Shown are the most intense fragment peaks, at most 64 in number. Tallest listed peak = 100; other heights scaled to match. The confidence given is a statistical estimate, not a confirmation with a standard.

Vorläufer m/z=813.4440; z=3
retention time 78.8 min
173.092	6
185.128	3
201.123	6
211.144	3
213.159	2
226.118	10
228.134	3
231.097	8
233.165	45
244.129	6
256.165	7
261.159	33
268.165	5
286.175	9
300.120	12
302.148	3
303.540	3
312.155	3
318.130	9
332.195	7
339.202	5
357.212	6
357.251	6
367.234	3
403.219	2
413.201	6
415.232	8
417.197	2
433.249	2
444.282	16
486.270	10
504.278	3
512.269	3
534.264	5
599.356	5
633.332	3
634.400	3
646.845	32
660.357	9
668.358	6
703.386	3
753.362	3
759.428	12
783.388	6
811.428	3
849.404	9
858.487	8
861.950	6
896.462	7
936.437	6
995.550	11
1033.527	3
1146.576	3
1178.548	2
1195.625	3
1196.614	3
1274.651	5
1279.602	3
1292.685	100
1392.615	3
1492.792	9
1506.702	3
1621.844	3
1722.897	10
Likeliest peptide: FLATALVTESIPAEHVVTDSPIK (confidence 99%)
PTMs: none; Elemental formula: C111H180N26O35; Mass error: -0.1 ppm; Intensity explained: 83%; Bond coverage: 16 of 22; From protein: Versican core protein (VCAN, P13611); Location: 2206-2228; Cleavage: one end was not made by the enzyme
Peak annotations: internal-AT 173.092 | internal-LA 185.128 | internal-VT 201.123 | internal-IP 211.144 | internal-LV 213.159 | internal-ATA-H2O 226.118 | internal-TE 231.097 | a2 233.165 | internal-ATA 244.129 | b2 261.159 | internal-LAT-H2O 268.165 | internal-LAT 286.175 | internal-DSP 300.120 | internal-TES 318.130 | b3 332.195 | internal-LATA 357.212 | y3 357.251 | internal-DSPI 413.201 | b4-H2O 415.232 | internal-VTES 417.197 | b4 433.249 | y4 444.282 | b5-H2O 486.270 | b5 504.278 | internal-PAEHV 534.264 | b6-H2O 599.356 | internal-PAEHVV 633.332 | y12^2+ 646.845 | y6 660.357 | y13^2+ 703.386 | y7 759.428 | y15^2+ 811.428 | y8 858.487 | y16^2+ 861.950 | y9 995.550 | y11 1195.625 | y12-H2O 1274.651 | y12 1292.685 | y14 1492.792 | y15 1621.844 | y16 1722.897

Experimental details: The sample is from Homo sapiens. Recorded for this sample: material: aortic valve leaflet; extract: 4 M guanidine hydrochloride extract (core matrisome), deglycosylated. The digesting enzyme was trypsin. The measurements used Q Exactive HF as the mass spectrometer and HCD for fragmentation.